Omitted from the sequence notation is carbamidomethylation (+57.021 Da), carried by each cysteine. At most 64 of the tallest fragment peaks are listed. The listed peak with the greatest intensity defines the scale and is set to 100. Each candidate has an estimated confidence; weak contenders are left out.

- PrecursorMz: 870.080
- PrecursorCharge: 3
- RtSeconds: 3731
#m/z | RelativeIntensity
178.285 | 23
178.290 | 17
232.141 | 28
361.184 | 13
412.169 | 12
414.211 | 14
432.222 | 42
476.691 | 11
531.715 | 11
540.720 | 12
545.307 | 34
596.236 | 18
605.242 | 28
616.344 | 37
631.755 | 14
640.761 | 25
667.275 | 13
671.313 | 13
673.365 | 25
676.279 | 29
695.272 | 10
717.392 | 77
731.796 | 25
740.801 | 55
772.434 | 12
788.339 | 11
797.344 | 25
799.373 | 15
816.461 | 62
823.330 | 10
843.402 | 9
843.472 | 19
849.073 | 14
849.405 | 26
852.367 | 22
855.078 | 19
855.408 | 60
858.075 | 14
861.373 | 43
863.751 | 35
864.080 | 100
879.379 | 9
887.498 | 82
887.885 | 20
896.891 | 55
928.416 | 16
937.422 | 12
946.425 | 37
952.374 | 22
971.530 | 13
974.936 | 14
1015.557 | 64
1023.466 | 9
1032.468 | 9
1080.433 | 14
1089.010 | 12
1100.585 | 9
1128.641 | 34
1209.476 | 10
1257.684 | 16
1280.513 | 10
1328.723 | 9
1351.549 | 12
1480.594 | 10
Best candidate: ERQEQQEQEAAELQAVTAIAEGR and an aluminium ion in place of three protons (+23.958 Da), position not fixed by the fragments, 0.90
Protein: DNA-directed RNA polymerase subunit omega (rpoZ, P0A802); Residues: 68-90
Fragment assignments: 864.080: prec-H2O+++, 887.498: y9, 717.392: y7, 1015.557: y10, 816.461: y8, 740.801: b12++, 896.891: b15++, 861.373: b14++, 432.222: y4, 616.344: y6, 946.425: b16++, 1128.641: y11, 545.307: y5, 676.279: b11++, 232.141: y2, 605.242: b9++, 640.761: b10++, 731.796: b12-H2O++, 797.344: b13++, 952.374: b7, 852.367: b14-H2O++, 887.885: b15-H2O++, 596.236: b9-H2O++, 1257.684: y12, 799.373: b6, 414.211: b3, 631.755: b10-H2O++, 1080.433: b8, 671.313: b5, 361.184: y3, 667.275: b11-H2O++, 1089.010: b19++, 540.720: b8++, 1351.549: b11, 937.422: b16-H2O++, 476.691: b7++, 531.715: b8-H2O++, 788.339: b13-H2O++, 1280.513: b10, 1209.476: b9, 1480.594: b12, 1328.723: y13, 1023.466: b18-H2O++, 1032.468: b18++

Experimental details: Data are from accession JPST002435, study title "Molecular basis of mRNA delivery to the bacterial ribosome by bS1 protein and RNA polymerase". Biological source: Escherichia coli. Protease: trypsin. Fragmentation was carried out by HCD, with Orbitrap Fusion Lumos as the instrument.